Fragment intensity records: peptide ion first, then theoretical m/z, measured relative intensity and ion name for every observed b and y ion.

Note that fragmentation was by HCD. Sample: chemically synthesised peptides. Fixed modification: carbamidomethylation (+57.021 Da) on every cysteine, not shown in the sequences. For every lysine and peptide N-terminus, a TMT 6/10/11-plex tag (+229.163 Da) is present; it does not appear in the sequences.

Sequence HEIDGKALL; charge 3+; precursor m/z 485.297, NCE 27
132.102 10 y1
245.186 20 y2
248.639 15 b2^2
305.182 30 b3^2
362.695 40 b4^2
367.229 15 b1
391.206 15 b5^2
496.272 30 b2
569.835 25 b6^2
605.353 100 b7^2
609.356 5 b3
661.895 20 b8^2
730.502 5 y5
845.529 10 y6

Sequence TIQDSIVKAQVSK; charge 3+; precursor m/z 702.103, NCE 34
331.218 25 b1
376.276 25 y1
463.308 50 y2
559.869 25 y6^2
562.376 25 y3
672.419 50 b8^2
687.387 75 b4
690.435 25 y4
707.937 25 b9^2
709.461 100 y9^2
761.472 50 y5
771.966 50 b10^2
831.004 25 y11^2
887.546 25 y12^2

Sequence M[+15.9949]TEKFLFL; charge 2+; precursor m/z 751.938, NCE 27
279.170 4 y2
377.206 12 b1
478.253 4 b2
482.781 7 b4^2
556.315 18 b5^2
607.296 6 b3
612.857 87 b6^2
686.391 100 b7^2
896.581 6 y5
1025.623 6 y6
1126.671 8 y7

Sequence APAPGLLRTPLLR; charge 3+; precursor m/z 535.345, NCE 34
175.119 90 y1
249.674 3 y4^2
288.203 3 y2
300.197 5 y5^2
301.207 58 b1
398.260 3 b2
401.287 2 y3
434.790 3 y7^2
469.297 41 b3
498.340 26 y4
503.324 26 b8^2
553.848 24 b9^2
568.369 9 y10^2
599.388 29 y5
603.888 4 y11^2
623.371 40 b5
652.414 100 y12^2
658.916 65 b11^2
715.458 64 b12^2
736.456 21 b6
849.540 5 b7